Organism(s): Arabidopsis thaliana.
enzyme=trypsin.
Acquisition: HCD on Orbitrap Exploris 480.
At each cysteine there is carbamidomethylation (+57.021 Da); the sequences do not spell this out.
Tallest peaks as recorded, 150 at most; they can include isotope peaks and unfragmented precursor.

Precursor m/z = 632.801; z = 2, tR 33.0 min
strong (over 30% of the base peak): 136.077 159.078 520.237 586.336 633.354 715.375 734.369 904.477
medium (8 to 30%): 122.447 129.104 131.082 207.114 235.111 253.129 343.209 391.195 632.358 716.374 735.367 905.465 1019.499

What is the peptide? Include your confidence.
TGSDGLTLEESR [99%]

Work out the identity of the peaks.
mz,ion
734.37,y6
904.48,y8
159.08,b2
520.24,y4
735.37,y6+i
1019.50,y9
131.08,a2
391.20,y3